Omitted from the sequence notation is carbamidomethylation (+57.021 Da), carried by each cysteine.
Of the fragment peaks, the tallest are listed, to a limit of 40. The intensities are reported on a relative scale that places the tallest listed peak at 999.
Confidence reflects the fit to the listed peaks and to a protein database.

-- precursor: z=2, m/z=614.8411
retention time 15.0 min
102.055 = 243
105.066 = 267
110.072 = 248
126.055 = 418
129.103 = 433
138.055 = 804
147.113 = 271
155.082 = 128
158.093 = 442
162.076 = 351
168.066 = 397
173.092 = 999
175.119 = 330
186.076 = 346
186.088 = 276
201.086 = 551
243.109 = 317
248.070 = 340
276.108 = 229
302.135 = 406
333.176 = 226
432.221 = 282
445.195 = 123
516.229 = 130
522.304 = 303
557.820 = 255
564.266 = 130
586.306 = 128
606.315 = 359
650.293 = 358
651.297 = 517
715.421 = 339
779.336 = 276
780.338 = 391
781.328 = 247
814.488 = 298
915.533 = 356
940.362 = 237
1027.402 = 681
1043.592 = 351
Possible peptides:
  NAGATVQVAKNR (prob. 99%)
Chemical formula: C50H89N19O17
Calculated monoisotopic mass: 1227.6684 Da
Error: -0.6 ppm
Matched intensity: 24%
Bonds covered: 7 of 11
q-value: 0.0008
From protein: Large ribosomal subunit protein uL10 (rplJ, A0A3G8M165)
Neutral mass: 1227.668 Da
Labelled peaks: 158.093 -> a2 | 175.119 -> y1 | 186.088 -> b2 | 243.109 -> b3 | 522.304 -> y10++ | 557.820 -> y11++ | 715.421 -> y6 | 814.488 -> y7 | 915.533 -> y8 | 1043.592 -> y10

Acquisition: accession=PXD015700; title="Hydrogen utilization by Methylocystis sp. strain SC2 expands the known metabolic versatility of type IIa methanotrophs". Organism of origin: Methylocystis hydrogenophila. The sample was digested using trypsin. What were the spectra measured on? Q Exactive.